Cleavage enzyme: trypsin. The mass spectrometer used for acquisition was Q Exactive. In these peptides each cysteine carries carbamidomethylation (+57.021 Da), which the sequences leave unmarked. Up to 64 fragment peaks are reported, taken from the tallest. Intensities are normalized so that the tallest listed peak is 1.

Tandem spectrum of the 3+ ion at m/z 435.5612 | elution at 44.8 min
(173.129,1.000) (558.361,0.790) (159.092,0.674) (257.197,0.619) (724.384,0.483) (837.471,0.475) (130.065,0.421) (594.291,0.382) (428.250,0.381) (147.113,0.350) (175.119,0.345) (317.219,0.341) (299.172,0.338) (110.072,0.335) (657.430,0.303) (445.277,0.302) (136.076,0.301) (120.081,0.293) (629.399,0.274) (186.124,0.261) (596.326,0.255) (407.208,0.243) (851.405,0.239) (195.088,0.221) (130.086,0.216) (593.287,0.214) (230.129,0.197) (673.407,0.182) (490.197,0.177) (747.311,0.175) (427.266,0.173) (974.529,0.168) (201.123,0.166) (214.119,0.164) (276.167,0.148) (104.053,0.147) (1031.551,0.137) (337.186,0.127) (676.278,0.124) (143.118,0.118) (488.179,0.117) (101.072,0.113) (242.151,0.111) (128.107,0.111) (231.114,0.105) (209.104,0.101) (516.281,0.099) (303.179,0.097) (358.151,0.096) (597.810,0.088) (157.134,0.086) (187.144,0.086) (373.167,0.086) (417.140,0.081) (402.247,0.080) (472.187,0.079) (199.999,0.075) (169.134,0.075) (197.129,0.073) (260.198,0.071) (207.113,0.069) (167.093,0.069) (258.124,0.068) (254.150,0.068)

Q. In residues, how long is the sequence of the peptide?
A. Its length is 11 residues.

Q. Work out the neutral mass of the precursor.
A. 1303.662 Da = 3 × (m/z − 1.00728).

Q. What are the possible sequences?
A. KMN[Deamidated]DWAIQGIK (98%)

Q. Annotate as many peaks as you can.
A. 558.361 (y5+), 159.092 (immonium W), 428.250 (y4-NH3+), 147.113 (y1+), 317.219 (y3+), 299.172 (IQG internal), 445.277 (y4+), 629.399 (y6+), 130.086 (y1-NH3+), 490.197 (b4+), 747.311 (b6+), 427.266 (y4-H2O+), 104.053 (immonium M), 676.278 (b5+), 488.179 (N[Deamidated]DWA internal), 101.072 (immonium Q), 417.140 (N[Deamidated]DW internal), 472.187 (b4-H2O+), 260.198 (y2+)

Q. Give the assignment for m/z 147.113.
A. That peak, m/z 147.113, is y1+: the last residue (K), charge 1+.

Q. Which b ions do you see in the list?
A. b4, b5 and b6.

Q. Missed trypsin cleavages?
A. Missed cleavages: 1; C-terminal to K1.